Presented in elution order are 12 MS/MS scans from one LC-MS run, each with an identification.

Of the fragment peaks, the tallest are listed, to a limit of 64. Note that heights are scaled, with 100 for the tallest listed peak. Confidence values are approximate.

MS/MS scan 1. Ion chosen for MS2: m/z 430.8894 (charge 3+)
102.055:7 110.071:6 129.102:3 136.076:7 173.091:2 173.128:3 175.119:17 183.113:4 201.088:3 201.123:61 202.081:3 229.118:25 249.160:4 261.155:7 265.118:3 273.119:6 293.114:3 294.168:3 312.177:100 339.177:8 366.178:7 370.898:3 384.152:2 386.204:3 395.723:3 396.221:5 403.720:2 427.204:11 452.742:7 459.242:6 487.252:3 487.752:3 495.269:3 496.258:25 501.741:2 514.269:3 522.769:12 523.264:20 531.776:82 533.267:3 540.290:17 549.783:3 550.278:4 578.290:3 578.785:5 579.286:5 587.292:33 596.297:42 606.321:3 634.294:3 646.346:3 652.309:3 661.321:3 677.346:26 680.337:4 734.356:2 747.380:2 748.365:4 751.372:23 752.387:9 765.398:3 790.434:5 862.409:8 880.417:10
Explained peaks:
  312.177 y2
  531.776 y9²⁺
  201.123 a2
  596.297 y10²⁺
  587.292 y10-H2O²⁺
  677.346 y5
  229.118 b2
  496.258 y8²⁺
  751.372 b7
  523.264 y4-NH3
  175.119 y1
  540.290 y4
  522.769 y9-H2O²⁺
  427.204 y3
  339.177 y5²⁺
  452.742 y7²⁺
  102.055 imm. E
  366.178 HLD internal
  110.071 imm. H
  273.119 ASN internal
  790.434 y6
  395.723 y6²⁺
  487.752 y8-H2O²⁺ iso1
  487.252 y8-H2O²⁺
  201.088 EA internal
  294.168 y2-H2O
  386.204 ASNL internal
  202.081 SN internal
  173.091 EA-CO internal
Best hit: VEASNLHLDHR, almost certain, 99%

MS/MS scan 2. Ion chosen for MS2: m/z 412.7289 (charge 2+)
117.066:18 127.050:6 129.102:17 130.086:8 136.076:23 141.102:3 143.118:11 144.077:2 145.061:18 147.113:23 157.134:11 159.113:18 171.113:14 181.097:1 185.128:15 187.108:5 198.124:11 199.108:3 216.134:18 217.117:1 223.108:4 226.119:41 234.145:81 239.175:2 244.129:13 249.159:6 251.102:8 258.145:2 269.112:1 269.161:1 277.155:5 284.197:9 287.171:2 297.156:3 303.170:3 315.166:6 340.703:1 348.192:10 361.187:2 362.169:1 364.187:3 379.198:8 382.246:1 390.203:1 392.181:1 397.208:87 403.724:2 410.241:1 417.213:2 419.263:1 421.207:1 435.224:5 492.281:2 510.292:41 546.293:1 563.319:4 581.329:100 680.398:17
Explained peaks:
  581.329 y5
  397.208 y3
  234.145 y2
  510.292 y4
  226.119 b3-H2O
  147.113 y1
  136.076 imm. Y
  159.113 SV-CO internal
  216.134 a3
  117.066 a2
  145.061 b2
  129.102 y1-H2O
  680.398 y6
  185.128 AI internal
  171.113 VA internal
  244.129 b3
  143.118 VA-CO internal
  157.134 AI-CO internal
  348.192 AIY internal
  284.197 VAI internal
  251.102 YS internal
  379.198 y3-H2O
  130.086 y1-NH3
  249.159 IY-CO internal
  315.166 b4
  127.050 b2-H2O
  435.224 AIYS internal
  277.155 IY internal
  187.108 SV internal
  223.108 YS-CO internal
  563.319 y5-H2O
  297.156 b4-H2O
  364.187 IYS internal
  403.724 precursor-H2O²⁺
  492.281 y4-H2O
  287.171 a4
  258.145 SVA internal
  410.241 b5-H2O
  217.117 y2-NH3
  340.703 y6²⁺
Best hit: GSVAIYSK, almost certain, 99%

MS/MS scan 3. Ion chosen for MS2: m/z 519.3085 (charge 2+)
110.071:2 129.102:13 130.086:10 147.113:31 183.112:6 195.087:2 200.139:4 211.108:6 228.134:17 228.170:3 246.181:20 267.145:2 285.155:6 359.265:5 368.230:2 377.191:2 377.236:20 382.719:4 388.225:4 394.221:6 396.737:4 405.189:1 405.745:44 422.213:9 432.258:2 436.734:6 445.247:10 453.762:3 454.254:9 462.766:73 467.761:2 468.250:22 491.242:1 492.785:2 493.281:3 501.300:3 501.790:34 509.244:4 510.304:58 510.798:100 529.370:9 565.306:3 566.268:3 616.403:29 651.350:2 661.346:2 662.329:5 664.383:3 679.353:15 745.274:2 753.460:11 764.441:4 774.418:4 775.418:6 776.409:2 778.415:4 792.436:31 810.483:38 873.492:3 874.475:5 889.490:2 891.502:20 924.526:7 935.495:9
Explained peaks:
  510.798 precursor-NH3²⁺
  462.766 y9²⁺
  510.304 precursor-H2O²⁺
  405.745 y8²⁺
  810.483 y8
  792.436 b8
  147.113 y1
  616.403 y6
  377.236 y7²⁺
  246.181 y2
  891.502 b9
  228.134 b2
  679.353 b7
  129.102 y1-H2O
  753.460 y7
  130.086 y1-NH3
  529.370 y5
  422.213 b4
  454.254 y9-NH3²⁺
  924.526 y9
  211.108 b2-NH3
  285.155 b3
  394.221 a4
  662.329 b7-NH3
  359.265 y3
  874.475 b9-NH3
  396.737 y8-H2O²⁺
  509.244 b5
  764.441 a8
  774.418 b8-H2O
  200.139 a2
  228.170 y2-H2O
  453.762 y9-H2O²⁺
  873.492 b9-H2O
  566.268 b6
  267.145 b3-H2O
  110.071 imm. H
  661.346 b7-H2O
  195.087 GH internal
  368.230 y7-H2O²⁺
  405.189 b4-NH3
Best hit: LNGHSGLIVK, almost certain, 99%

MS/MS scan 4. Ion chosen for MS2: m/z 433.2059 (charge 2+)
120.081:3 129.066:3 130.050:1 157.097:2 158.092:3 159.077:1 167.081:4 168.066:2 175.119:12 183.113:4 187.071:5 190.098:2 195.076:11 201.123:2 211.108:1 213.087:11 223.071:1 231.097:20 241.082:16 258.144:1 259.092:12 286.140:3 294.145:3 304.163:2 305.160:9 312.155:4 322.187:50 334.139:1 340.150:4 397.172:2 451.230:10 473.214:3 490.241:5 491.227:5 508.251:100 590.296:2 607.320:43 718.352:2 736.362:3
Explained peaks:
  508.251 y4
  322.187 y2
  607.320 y5
  231.097 a2
  241.082 b2-H2O
  259.092 b2
  175.119 y1
  451.230 y3
  305.160 y2-NH3
  187.071 GE internal
  490.241 y4-H2O
  491.227 y4-NH3
  340.150 b3-H2O
  120.081 imm. F
  736.362 y6
  286.140 EVG internal
  158.092 y1-NH3
  157.097 VG internal
  304.163 y5²⁺
  590.296 y5-NH3
  718.352 y6-H2O
  397.172 b4-H2O
  159.077 GE-CO internal
  334.139 GEF internal
Best hit: EEVGEFR, almost certain, 99%

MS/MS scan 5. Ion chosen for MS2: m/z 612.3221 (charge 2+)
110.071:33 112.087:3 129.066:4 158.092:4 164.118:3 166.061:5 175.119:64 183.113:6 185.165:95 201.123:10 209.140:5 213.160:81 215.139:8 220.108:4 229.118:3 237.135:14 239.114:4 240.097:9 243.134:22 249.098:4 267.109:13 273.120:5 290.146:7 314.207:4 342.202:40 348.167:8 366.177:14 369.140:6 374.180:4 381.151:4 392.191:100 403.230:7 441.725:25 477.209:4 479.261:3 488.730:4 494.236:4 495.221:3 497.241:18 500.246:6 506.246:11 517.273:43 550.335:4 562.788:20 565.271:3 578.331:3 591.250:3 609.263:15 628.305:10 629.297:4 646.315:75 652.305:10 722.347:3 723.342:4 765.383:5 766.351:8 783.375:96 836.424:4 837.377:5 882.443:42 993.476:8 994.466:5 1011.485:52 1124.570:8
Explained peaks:
  392.191 y6²⁺
  783.375 y6
  185.165 a2
  213.160 b2
  646.315 y5
  175.119 y1
  1011.485 y8
  517.273 y4
  882.443 y7
  342.202 b3
  110.071 imm. H
  441.725 y7²⁺
  243.134 LE internal
  562.788 y9²⁺
  497.241 y8-H2O²⁺
  237.135 VH internal
  366.177 EVH internal
  267.109 HE internal
  506.246 y8²⁺
  201.123 EV-CO internal
  628.305 y5-H2O
  993.476 y8-H2O
  766.351 y6-NH3
  1124.570 y9
  348.167 EVH-H2O internal
  215.139 LE-CO internal
  403.230 y3
  290.146 y2
  500.246 y4-NH3
  209.140 VH-CO internal
  273.120 y2-NH3
  994.466 y8-NH3
  550.335 a5
  158.092 y1-NH3
  249.098 HE-H2O internal
  494.236 HENL internal
  314.207 a3
  381.151 HEN internal
  239.114 HE-CO internal
  479.261 LEVH internal
  495.221 EVHE internal
  578.331 b5
  229.118 EV internal
  112.087 imm. R-NH3
Best hit: VLEVHENLDR, almost certain, 99%

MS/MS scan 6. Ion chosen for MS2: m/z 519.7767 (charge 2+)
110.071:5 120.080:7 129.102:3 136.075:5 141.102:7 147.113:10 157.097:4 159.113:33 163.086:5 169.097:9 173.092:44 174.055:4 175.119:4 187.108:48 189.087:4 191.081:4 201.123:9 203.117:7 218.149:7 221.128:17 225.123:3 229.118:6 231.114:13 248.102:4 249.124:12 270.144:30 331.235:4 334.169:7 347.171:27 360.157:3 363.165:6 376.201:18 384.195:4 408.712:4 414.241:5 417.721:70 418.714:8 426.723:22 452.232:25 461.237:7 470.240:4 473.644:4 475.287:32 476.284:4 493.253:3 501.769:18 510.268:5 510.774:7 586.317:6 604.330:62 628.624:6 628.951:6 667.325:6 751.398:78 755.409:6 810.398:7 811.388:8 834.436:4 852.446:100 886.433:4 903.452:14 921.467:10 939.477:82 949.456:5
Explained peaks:
  852.446 y8
  939.477 y9
  751.398 y7
  417.721 y8-H2O²⁺
  604.330 y6
  187.108 b2
  159.113 a2
  475.287 y5
  270.144 b3-H2O
  426.723 y8²⁺
  376.201 y7²⁺
  221.128 TF-CO internal
  231.114 TF-H2O internal
  249.124 TF internal
  921.467 y9-H2O
  147.113 y1
  169.097 b2-H2O
  201.123 y2-NH3
  120.080 imm. F
  218.149 y2
  510.774 precursor-H2O²⁺
  461.237 y9-H2O²⁺
  586.317 y6-H2O
  470.240 y9²⁺
  189.087 ST internal
  834.436 y8-H2O
  331.235 y3
  129.102 y1-H2O
Best hit: VSTFEGSLAK, almost certain, 99%

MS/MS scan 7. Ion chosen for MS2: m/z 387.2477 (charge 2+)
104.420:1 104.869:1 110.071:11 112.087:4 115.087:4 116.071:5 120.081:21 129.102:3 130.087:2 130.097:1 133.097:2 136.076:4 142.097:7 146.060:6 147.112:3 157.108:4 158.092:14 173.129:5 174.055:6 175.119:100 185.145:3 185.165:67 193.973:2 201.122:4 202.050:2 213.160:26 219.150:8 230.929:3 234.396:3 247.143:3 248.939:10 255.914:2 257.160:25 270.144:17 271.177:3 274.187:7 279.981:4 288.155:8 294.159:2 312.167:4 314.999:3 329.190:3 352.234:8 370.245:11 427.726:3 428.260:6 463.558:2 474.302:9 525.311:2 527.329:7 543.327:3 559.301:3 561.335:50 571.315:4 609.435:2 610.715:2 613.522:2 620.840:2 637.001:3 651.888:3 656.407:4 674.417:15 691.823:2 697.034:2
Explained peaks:
  175.119 y1
  185.165 a2
  561.335 y5
  213.160 b2
  257.160 y2-NH3
  270.144 LSS-H2O internal
  674.417 y6
  158.092 y1-NH3
  370.245 y3-NH3
  474.302 y4
  288.155 LSS internal
  274.187 y2
  173.129 LS-CO internal
  157.108 y1-H2O
  656.407 y6-H2O
  201.122 LS internal
  112.087 imm. R-NH3
  543.327 y5-H2O
Best hit: VLSSLVR, almost certain, 98%

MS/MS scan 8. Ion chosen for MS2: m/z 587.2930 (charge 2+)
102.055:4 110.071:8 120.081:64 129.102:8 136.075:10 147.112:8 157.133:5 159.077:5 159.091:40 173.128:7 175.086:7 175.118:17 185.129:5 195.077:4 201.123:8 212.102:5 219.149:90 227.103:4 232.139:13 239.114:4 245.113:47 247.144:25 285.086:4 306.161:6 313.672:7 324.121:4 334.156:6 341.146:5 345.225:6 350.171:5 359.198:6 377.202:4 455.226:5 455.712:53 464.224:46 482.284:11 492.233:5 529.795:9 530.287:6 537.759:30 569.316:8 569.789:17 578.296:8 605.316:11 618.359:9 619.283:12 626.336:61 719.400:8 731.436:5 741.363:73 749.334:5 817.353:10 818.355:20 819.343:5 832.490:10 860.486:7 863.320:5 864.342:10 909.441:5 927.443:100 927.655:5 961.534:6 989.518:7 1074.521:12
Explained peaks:
  927.443 y8
  219.149 a2
  741.363 y7
  120.081 imm. F
  626.336 y6
  455.712 y8-NH3²⁺
  464.224 y8²⁺
  159.091 imm. W
  537.759 y9²⁺
  247.144 b2
  175.118 y1
  232.139 y2
  1074.521 y9
  482.284 y4
  110.071 imm. H
  569.316 y5
  313.672 y6²⁺
  345.225 y3
  306.161 FW-CO internal
  334.156 FW internal
  909.441 y8-H2O
Best hit: VFWDGSHLGR, almost certain, 99%

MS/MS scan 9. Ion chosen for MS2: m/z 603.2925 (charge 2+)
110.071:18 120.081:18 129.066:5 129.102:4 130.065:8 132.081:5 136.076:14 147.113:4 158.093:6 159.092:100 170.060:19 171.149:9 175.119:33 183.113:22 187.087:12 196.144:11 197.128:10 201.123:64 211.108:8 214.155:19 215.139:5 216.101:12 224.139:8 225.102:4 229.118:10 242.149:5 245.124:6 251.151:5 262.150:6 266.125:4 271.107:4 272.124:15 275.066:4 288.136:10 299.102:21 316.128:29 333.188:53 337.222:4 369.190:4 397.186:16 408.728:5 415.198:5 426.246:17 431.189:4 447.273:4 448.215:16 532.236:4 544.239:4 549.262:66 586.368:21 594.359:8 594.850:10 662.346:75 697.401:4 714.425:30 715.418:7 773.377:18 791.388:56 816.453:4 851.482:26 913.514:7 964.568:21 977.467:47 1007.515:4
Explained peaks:
  159.092 imm. W
  662.346 y6
  549.262 y5
  201.123 a2
  791.388 y7
  333.188 y3
  977.467 y8
  175.119 y1
  316.128 WE internal
  773.377 y7-H2O
  397.186 b3-H2O
  448.215 y4
  229.118 b2
  197.128 IT-H2O internal
  288.136 WE-CO internal
  211.108 b2-H2O
  158.093 y1-NH3
  262.150 y2
  245.124 y2-NH3
  215.139 IT internal
  415.198 b3
  544.239 b4
  532.236 y5-NH3
  431.189 y4-NH3
Best hit: EVWEITDASR, almost certain, 99%

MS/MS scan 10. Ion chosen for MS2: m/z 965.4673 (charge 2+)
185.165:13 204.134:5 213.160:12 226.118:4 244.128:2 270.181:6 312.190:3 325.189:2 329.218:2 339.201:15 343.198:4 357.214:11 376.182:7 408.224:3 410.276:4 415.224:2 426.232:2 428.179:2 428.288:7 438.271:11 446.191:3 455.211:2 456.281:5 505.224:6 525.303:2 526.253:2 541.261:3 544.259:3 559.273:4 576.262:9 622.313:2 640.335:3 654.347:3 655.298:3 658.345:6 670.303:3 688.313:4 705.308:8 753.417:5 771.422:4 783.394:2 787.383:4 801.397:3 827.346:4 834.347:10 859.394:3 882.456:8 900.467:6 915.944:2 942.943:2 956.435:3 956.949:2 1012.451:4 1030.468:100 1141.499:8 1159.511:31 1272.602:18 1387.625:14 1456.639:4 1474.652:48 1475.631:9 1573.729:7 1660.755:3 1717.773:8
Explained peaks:
  1030.468 y10
  1474.652 y14
  1159.511 y11
  1272.602 y12
  339.201 b4-H2O
  1387.625 y13
  185.165 a2
  213.160 b2
  357.214 b4
  438.271 b5-H2O
  834.347 y8
  576.262 y6
  882.456 b9-H2O
  1717.773 y17
  705.308 y7
  1141.499 y11-H2O
  376.182 y4
  1573.729 y15
  428.288 a5
  505.224 y5
  658.345 b7
  270.181 b3
  900.467 b9
  753.417 b8-H2O
  456.281 b5
  204.134 y2
  226.118 GSV-H2O internal
  771.422 b8
  1012.451 y10-H2O
  1456.639 y14-H2O
  640.335 b7-H2O
  655.298 PVEEAE internal
  1660.755 y16
  859.394 y17²⁺
  329.218 a4
  525.303 b6-H2O
  526.253 PVEEA internal
  244.128 GSV internal
  455.211 DLEP internal
  956.949 precursor-NH3²⁺
Best hit: VLGSVSDLEPVEEAEGDGK, almost certain, 99%

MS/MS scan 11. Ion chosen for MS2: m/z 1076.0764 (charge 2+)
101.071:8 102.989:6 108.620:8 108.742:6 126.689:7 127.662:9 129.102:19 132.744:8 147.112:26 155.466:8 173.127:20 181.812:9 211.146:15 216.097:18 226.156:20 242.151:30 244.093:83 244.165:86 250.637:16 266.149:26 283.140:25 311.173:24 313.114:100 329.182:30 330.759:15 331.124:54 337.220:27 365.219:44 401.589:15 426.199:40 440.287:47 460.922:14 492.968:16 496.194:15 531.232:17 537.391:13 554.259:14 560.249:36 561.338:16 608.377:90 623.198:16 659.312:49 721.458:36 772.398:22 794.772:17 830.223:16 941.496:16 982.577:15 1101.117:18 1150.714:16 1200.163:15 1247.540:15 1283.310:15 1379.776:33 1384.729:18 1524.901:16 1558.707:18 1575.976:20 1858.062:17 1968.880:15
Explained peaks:
  313.114 b3-H2O
  608.377 y6
  244.165 y2
  244.093 b2
  331.124 b3
  659.312 PGQYNV internal
  440.287 y4
  365.219 PAPV internal
  426.199 b4-H2O
  721.458 y7
  560.249 PGQYN internal
  1379.776 y13
  329.182 QSL internal
  242.151 LQ internal
  147.112 y1
  266.149 PAP internal
  283.140 PGQ internal
  311.173 QSL-H2O internal
  226.156 y2-H2O
  129.102 y1-H2O
  216.097 a2
  211.146 LP internal
  554.259 b5-H2O
  101.071 imm. Q
Best hit: DQSLQLSPGQYNVLPAPVPK, highly likely, 90%

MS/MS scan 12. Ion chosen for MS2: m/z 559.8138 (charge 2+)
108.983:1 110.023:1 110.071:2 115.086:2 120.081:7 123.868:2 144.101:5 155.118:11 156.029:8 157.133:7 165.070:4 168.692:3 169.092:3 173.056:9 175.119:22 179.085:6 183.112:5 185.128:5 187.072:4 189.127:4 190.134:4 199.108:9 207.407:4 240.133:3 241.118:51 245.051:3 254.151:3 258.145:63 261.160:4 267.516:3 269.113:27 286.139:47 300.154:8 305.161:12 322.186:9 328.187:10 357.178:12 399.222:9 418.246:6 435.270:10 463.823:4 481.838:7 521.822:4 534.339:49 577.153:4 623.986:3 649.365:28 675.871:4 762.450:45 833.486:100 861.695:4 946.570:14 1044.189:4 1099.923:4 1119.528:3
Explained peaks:
  833.486 y7
  258.145 a3
  534.339 y4
  286.139 b3
  762.450 y6
  649.365 y5
  175.119 y1
  946.570 y8
  305.161 y2-NH3
  357.178 b4
  435.270 y3
  328.187 LDV internal
  322.186 y2
  173.056 b2
  399.222 ALDV internal
  300.154 DLA internal
  157.133 LA-CO internal
  120.081 imm. F
  418.246 y3-NH3
  185.128 LA internal
  261.160 LF internal
Best hit: GDLALDVLFR, almost certain, 99%

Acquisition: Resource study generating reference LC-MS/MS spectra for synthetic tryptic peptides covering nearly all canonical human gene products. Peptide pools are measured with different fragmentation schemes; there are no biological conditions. Sample details: run type: standard. Fragmentation method: HCD. Origin: chemical peptide synthesis.